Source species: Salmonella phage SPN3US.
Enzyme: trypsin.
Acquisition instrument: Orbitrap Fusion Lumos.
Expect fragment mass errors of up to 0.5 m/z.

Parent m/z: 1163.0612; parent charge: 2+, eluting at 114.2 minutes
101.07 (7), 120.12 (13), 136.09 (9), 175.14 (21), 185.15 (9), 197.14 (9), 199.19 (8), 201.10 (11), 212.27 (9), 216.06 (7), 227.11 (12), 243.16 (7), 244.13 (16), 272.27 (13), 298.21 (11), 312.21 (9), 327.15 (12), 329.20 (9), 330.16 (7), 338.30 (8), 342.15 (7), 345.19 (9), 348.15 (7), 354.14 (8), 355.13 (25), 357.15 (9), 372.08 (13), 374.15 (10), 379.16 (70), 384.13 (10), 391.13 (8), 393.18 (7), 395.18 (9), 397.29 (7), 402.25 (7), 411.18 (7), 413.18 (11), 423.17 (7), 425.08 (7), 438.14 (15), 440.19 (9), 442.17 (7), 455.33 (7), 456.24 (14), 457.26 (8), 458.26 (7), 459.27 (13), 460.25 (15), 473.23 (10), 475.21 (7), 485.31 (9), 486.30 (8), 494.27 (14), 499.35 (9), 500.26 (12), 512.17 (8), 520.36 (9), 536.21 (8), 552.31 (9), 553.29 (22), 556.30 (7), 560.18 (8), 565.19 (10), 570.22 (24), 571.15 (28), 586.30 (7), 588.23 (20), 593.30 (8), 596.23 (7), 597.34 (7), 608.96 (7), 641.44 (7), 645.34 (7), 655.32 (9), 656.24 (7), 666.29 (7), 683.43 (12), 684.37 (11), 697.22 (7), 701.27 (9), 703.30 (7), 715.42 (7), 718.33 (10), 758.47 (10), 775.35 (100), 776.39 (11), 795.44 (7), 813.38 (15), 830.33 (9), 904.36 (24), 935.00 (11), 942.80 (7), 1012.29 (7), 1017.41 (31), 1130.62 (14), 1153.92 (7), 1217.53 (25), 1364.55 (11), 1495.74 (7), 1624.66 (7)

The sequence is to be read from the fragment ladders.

Precursor m/z 1163.0612 at 2+ works out to 2324.108 Da neutral mass.

y-ion ladder, read starting at the C-terminus, from H2O plus a proton (19.018):
y1 175.14: +156.12 = R
y3 379.16: +204.02 = maybe F + G, or G + M(+15.99); order not shown
y4 494.27: +115.11 = D
y5 565.19: +70.92 = A
y7 775.35: +210.16 = maybe L/I + P; order not shown
y8 904.36: +129.01 = E
y9 1017.41: +113.05 = L/I
y10 1130.62: +113.21 = L/I
y11 1217.53: +86.91 = S
y12 1364.55: +147.02 = F
y13 1495.74: +131.19 = M
y14 1624.66: +128.92 = E
From the final y ion to the whole peptide (MH+): 700.46 = a stretch that the mass alone does not identify

The b series is read from the N-terminus and starts from a proton (1.007):
b2 244.13: +243.12 = maybe D + K/Q, or E + N, or G + W, or R + S; order not shown
b3 372.08: +127.95 = K/Q
b4 473.23: +101.15 = T
b5 588.23: +115.00 = D
b6 701.27: +113.04 = L/I
b7 830.33: +129.06 = E

Reading, N- to C-terminus: [243.12](K/Q)TDLEMFSLLE[210.16]AD[204.02]R (unresolved stretches are given as masses). Read L as L or I.

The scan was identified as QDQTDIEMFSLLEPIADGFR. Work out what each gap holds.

243.12 = QD (calculated 243.086)
210.16 = PI (calculated 210.137)
204.02 = GF (calculated 204.090)
Total: 2324.099 Da calculated, 2324.108 Da from the precursor.

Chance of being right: 99%
Identified fragments: y1 (175.14), y3 (379.16), y4 (494.27), y5 (565.19), y7 (775.35), y8 (904.36), y9 (1017.41), y10 (1130.62), y11 (1217.53), y12 (1364.55), y13 (1495.74), y14 (1624.66), b2 (244.13), b3 (372.08), b4 (473.23), b5 (588.23), b6 (701.27), b7 (830.33), b2-NH3 (227.11), b3-H2O (354.14), b3-NH3 (355.13), b4-H2O (455.33), b4-NH3 (456.24), b5-H2O (570.22), b5-NH3 (571.15), b7-NH3 (813.38), a1 (101.07), a2 (216.06), a5 (560.18), p-H2O^2 (1153.92), immonium F (120.12), y7 M+1 (776.39)